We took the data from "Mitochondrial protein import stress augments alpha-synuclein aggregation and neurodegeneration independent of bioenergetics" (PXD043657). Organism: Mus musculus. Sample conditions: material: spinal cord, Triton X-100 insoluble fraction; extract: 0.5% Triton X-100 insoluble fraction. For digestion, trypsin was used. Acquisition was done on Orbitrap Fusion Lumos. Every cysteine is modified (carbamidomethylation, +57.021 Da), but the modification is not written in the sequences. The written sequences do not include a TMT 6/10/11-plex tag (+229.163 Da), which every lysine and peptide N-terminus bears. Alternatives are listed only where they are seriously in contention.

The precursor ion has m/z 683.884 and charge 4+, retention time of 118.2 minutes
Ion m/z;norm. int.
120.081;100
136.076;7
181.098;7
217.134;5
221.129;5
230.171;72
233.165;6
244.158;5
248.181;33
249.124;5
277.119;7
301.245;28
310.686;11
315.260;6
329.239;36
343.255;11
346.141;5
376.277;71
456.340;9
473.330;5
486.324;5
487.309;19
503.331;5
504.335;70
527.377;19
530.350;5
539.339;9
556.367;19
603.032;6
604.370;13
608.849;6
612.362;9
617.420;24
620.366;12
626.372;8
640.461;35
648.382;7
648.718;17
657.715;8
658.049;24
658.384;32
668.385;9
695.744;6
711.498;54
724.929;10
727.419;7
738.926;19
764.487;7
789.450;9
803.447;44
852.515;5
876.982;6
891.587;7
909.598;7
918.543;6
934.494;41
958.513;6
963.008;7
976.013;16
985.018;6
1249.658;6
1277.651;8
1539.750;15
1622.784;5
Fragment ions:
376.277 → y1 +K
504.335 → y2 +Q
617.420 → y3 +I
764.487 → y4 +F
329.239 → b1 +V
608.849 → b9++
738.926 → b11++ +FI
803.447 → b12++ +E
876.982 → b13++ +F
934.494 → b14++ +D
985.018 → b15++ +T
486.324 → y2-H2O
487.309 → y2-NH3
244.158 → y2-NH3++
852.515 → b6-NH3
976.013 → b15-H2O++
301.245 → a1
221.129 → int(TF-CO)
249.124 → int(TF)
277.119 → int(EF)
120.081 → Imm-F
136.076 → Imm-Y
230.171 → whole tag
ID: VPTVSRPYSFIEFDTFIQK
Estimated confidence: 99%
Other candidates: none close
Formula: C124[13C]8H200N26[15N]2O34 | Matched intensity: 55% | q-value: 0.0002 | Organism: Mus musculus | Residues the ladder does not order: P2-S9, F10-I11